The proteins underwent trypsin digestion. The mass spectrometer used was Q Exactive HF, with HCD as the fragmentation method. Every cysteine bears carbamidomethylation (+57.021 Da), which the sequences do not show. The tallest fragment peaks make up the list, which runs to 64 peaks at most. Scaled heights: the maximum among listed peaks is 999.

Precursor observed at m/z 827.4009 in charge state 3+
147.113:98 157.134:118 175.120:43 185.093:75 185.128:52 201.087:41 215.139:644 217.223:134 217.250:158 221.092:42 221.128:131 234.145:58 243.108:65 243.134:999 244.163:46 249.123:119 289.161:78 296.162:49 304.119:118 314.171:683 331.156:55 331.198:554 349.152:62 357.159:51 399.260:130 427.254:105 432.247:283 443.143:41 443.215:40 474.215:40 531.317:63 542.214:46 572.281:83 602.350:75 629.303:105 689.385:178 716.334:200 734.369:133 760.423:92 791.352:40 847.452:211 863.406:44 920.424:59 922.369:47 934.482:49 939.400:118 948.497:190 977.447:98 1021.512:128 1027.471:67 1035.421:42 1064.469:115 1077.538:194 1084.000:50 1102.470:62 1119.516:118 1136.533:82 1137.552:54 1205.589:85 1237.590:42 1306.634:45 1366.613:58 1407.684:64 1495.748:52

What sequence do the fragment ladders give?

Precursor neutral mass is 2479.181 Da (m/z 827.4009, charge state 3+).

y series, C-terminal end first, starting from the mass of water plus a proton (19.018):
y1 147.113: +128.095 = K
y2 234.145: +87.032 = S
y3 331.198: +97.053 = P
y4 432.247: +101.049 = T
y5 531.317: +99.070 = V
y6 602.350: +71.033 = A
y7 689.385: +87.035 = S
y8 760.423: +71.038 = A
y9 847.452: +87.029 = S
y10 934.482: +87.030 = S
y11 1021.512: +87.030 = S
y12 1136.533: +115.021 = D
y13 1237.590: +101.057 = T
y14 1366.613: +129.023 = E
Remaining mass between the last y ion and MH+: 1113.58 = unidentified residues

Start at 1.007 (a proton) and follow the b series from the N-terminus:
b2 243.134: +242.127 = possibly E + L/I, or K + N
b3 314.171: +71.037 = A
b4 427.254: +113.083 = L/I

Between the cleavages of b 427.254 and y 1366.613, by the precursor mass: 687.33 = unidentified residues

These steps get as far as <gap 242.127>AL<gap 687.33>ETDSSSASAVTPSK, leaving the gaps open. Each L may be isoleucine.

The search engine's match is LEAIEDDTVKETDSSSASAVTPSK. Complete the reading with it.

242.127: LE, 242.127 by calculation
687.33: EDDTVK, 687.308 by calculation
Total: 2479.181 Da calculated, 2479.181 Da from the precursor.

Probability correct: 99%
Peak identities: y1 = 147.11 | y2 = 234.15 | y3 = 331.20 | y4 = 432.25 | y5 = 531.32 | y6 = 602.35 | y7 = 689.39 | y8 = 760.42 | y9 = 847.45 | y10 = 934.48 | y11 = 1021.51 | y12 = 1136.53 | y13 = 1237.59 | y14 = 1366.61 | y20^2 = 1027.47 | y21^2 = 1084.00 | y22^2 = 1119.52 | b2 = 243.13 | b3 = 314.17 | b4 = 427.25 | b3-18 = 296.16 | a2 = 215.14 | a4 = 399.26 | AI-28 internal = 157.13 | PS internal = 185.09 | AI internal = 185.13 | EA internal = 201.09 | EAIE internal = 443.22
Probable second peptide in the scan: QDHPSSMGVYGQESGGFSGPGENR, 3+, precursor 827.36. Ions: y1 = 175.12 | y2 = 289.16 | y5 = 572.28 | y6 = 629.30 | y7 = 716.33 | y8 = 863.41 | y9 = 920.42 | b9 = 939.40 | y10 = 977.45 | y11 = 1064.47